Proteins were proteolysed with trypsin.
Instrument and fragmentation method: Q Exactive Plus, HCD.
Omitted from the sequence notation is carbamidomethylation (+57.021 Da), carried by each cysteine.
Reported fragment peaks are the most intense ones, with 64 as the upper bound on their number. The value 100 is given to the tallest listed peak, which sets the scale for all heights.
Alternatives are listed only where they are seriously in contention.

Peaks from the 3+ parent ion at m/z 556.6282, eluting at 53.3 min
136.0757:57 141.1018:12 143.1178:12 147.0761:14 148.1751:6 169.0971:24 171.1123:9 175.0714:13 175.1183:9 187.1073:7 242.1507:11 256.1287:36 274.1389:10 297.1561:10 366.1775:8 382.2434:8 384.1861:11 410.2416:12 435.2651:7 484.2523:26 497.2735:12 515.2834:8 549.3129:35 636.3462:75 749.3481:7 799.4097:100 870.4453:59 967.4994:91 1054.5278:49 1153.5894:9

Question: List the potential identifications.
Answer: SSVAGIVSPAYSNFIR (0.99)

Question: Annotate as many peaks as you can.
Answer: 136.0757 = imm Y, 141.1018 = int(PA-CO), 143.1178 = int(VA-CO), 147.0761 = a2, 169.0971 = int(PA), 171.1123 = int(VA), 175.0714 = b2, 175.1183 = y1, 187.1073 = int(SV), 242.1507 = int(AGI), 256.1287 = b3-H2O, 274.1389 = b3, 384.1861 = b5-H2O, 435.2651 = y3, 484.2523 = y8 2+, 497.2735 = b6-H2O, 515.2834 = b6, 549.3129 = y4, 636.3462 = y5, 799.4097 = y6, 870.4453 = y7, 967.4994 = y8, 1054.5278 = y9, 1153.5894 = y10

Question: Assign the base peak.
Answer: The ion at m/z 799.4097 is y6, corresponding to the last 6 residues (YSNFIR), charge 1+.